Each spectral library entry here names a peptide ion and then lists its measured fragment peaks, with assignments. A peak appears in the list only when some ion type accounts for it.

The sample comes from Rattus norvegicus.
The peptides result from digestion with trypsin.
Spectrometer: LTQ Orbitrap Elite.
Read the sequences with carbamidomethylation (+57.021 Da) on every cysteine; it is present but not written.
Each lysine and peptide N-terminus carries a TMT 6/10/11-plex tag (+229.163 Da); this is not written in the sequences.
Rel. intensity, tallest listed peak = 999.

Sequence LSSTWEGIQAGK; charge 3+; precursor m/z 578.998
• 376.28(999) <y1>
• 230.17(966) <cleaved tag>
• 433.30(656) <y2>
• 504.33(616) <y3>
• 343.25(484) <b1>
• 990.51(476) <b7>
• 159.09(376) <Imm-W>
• 618.37(376) <b4>
• 632.39(324) <y4>
• 315.26(251) <a1>
• 102.05(224) <Imm-E>
• 101.07(119) <Imm-Q>
• 600.36(74) <b4-H2O>
Confidence: confident

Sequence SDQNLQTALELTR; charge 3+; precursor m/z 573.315
• 674.33(999) <b4>
• 230.17(826) <cleaved tag>
• 560.29(559) <b3>
• 803.46(542) <y7>
• 175.12(410) <y1>
• 631.38(375) <y5>
• 432.23(323) <b2>
• 702.42(298) <y6>
• 518.29(271) <y4>
• 646.33(269) <a4>
• 787.42(178) <b5>
• 389.25(167) <y3>
• 101.07(137) <Imm-Q>
• 532.30(120) <a3>
• 317.20(107) <b1>
• 158.09(76) <y1-NH3>
• 415.22(75) <internal TALE>
• 102.05(74) <Imm-E>
• 500.28(68) <y4-H2O>
Confidence: confident

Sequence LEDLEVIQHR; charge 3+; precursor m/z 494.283
• 587.32(999) <b3>
• 553.32(492) <y4>
• 829.45(451) <b5>
• 700.41(342) <b4>
• 440.24(340) <y3>
• 175.12(329) <y1>
• 102.05(295) <Imm-E>
• 652.39(283) <y5>
• 230.17(195) <cleaved tag>
• 312.18(183) <y2>
• 110.07(175) <Imm-H>
• 472.30(134) <b2>
• 295.15(123) <y2-NH3>
• 343.25(120) <b1>
• 781.43(120) <y6>
• 801.45(80) <a5>
• 423.21(73) <y3-NH3>
• 422.23(61) <y3-H2O>
• 928.52(57) <b6>
• 277.16(53) <y4^2>
• 763.43(51) <y6-H2O>
• 672.41(50) <a4>
• 315.26(50) <a1>
• 536.30(38) <y4-NH3>
• 266.13(36) <internal QH>
• 635.37(33) <y5-NH3>
• 101.07(28) <Imm-Q>
• 158.09(27) <y1-NH3>
• 379.21(22) <internal IQH>
Confidence: confident

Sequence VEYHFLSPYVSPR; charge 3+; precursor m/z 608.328
• 110.07(999) <Imm-H>
• 621.34(811) <b3>
• 379.71(429) <b4^2>
• 458.28(354) <b2>
• 120.08(326) <Imm-F>
• 230.17(305) <cleaved tag>
• 718.39(257) <y6>
• 805.42(244) <y7>
• 758.40(195) <b4>
• 918.50(177) <y8>
• 136.08(126) <Imm-Y>
• 593.35(111) <a3>
• 255.15(106) <y2-NH3>
• 175.12(102) <y1>
• 730.41(93) <a4>
• 233.13(87) <internal PY-CO>
• 342.18(76) <y3-NH3>
• 272.17(75) <y2>
• 261.12(74) <internal PY>
• 301.24(72) <a1>
• 453.24(63) <b5^2>
• 329.24(62) <b1>
• 102.06(53) <Imm-E>
• 359.21(52) <y3>
• 430.29(48) <a2>
• 359.70(42) <y6^2>
• 447.22(36) <internal SPYV>
• 348.16(36) <internal SPY>
• 360.19(33) <internal PYV>
• 158.09(32) <y1-NH3>
• 185.09(22) <internal SP>
Confidence: confident